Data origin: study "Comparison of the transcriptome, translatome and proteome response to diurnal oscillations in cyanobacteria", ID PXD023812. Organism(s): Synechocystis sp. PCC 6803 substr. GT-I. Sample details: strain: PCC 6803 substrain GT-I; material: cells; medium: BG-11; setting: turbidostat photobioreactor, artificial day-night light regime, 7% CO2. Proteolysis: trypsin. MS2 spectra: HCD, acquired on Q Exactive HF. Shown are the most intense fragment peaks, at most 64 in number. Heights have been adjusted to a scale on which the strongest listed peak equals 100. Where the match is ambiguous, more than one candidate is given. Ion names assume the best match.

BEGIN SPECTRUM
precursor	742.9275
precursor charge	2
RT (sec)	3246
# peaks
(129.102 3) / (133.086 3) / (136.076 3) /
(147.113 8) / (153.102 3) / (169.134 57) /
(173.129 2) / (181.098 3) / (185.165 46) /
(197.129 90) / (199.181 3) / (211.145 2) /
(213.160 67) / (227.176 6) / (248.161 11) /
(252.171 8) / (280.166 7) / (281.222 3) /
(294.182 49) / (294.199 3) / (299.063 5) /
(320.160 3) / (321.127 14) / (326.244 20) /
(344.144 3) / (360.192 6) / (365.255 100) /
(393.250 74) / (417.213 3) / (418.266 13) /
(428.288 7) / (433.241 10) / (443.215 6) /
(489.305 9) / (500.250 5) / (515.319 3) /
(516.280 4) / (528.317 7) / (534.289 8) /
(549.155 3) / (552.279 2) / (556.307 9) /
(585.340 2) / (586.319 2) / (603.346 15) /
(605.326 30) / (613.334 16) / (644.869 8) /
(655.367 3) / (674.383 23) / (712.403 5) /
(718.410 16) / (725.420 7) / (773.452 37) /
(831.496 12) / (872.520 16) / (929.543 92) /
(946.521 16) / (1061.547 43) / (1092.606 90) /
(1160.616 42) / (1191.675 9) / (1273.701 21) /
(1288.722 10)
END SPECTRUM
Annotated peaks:
365.255 → a4
929.543 → y10
1092.606 → y11
197.129 → b2
393.250 → b4
169.134 → a2
294.182 → b3
773.452 → y8
674.383 → y7
872.520 → y9
613.334 → b6
603.346 → y6
418.266 → y4
248.161 → y2
1288.722 → y13
489.305 → y5
1191.675 → y12
556.307 → b5
644.869 → y13²⁺
147.113 → y1
528.317 → a5
360.192 → internal PVY
712.403 → b7
516.280 → internal PVYGV
417.213 → internal GPVY
129.102 → y1-H2O
136.076 → immonium Y
320.160 → internal VYG
585.340 → y6-H2O
586.319 → y6-NH3
Proposed peptide: (+26)-LGPVYGVVANAGITK [probable]
Mass error: +0.4 ppm; Bond coverage: 12 of 14; Species: Synechocystis sp.; Neutral mass: 1483.840 Da